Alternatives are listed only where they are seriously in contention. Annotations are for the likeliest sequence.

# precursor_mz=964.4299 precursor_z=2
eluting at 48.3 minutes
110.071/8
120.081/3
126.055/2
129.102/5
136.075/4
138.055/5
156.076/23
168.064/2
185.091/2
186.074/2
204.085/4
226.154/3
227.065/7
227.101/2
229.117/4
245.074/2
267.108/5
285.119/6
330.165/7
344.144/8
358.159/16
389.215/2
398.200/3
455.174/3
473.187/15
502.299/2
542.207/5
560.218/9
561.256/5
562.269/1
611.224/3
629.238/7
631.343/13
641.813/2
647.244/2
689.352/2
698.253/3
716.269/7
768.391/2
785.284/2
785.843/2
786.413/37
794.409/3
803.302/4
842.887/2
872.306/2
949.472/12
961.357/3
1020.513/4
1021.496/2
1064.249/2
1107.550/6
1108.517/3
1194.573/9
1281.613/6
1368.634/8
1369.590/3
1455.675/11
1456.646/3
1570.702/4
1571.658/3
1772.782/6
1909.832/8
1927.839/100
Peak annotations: 156.076 -> y1; 285.119 -> y2; 398.200 -> y3; 561.256 -> y4; 689.352 -> y5; 786.413 -> y6; 949.472 -> y7; 1020.513 -> y8; 1107.550 -> y9; 1194.573 -> y10; 1281.613 -> y11; 1368.634 -> y12; 1455.675 -> y13; 1570.702 -> y14; 785.843 -> y14 2+; 245.074 -> b2; 358.159 -> b3; 473.187 -> b4; 560.218 -> b5; 647.244 -> b6; 1772.782 -> b16; 267.108 -> y2-H2O; 768.391 -> y6-H2O; 227.065 -> b2-H2O; 455.174 -> b4-H2O; 542.207 -> b5-H2O; 629.238 -> b6-H2O; 716.269 -> b7-H2O; 803.302 -> b8-H2O; 961.357 -> b10-H2O; 330.165 -> a3; 1927.839 -> parent; 226.154 -> internal PK; 229.117 -> internal DL; 344.144 -> internal DLD; 389.215 -> internal YPK; 502.299 -> internal PKYL; 631.343 -> internal PKYLE; 110.071 -> Imm-H; 136.075 -> Imm-Y
Proposed peptides:
#1 [Acetyl]-SDLDSSSSSAYPKYLEH - near certain
Elemental formula: C83H122N20O33 | Monoisotopic mass: 1926.8483 Da | Precursor error: -1.6 ppm | Bond coverage: 15 of 16 | Protein match: ATP-dependent 6-phosphofructokinase, platelet type (Pfkp, Q9WUA3) | Residues: 2-18 | Species: Mus musculus

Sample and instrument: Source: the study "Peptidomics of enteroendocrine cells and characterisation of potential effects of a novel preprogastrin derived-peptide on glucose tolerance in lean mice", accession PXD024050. The sample was sourced from Mus musculus. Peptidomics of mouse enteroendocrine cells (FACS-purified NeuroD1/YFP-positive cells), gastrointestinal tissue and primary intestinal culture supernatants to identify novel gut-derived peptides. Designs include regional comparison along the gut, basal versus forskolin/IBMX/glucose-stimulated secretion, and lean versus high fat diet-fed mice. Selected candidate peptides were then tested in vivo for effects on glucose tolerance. FACS-sorted cells or tissue homogenised in 6 M guanidine HCl, 80% acetonitrile precipitation, HLB µElution SPE, reduction and alkylation; nano-flow LC-MS/MS on Q Exactive Plus, data-dependent acquisition, PEAKS identification. These peptides were analyzed without prior protease digestion.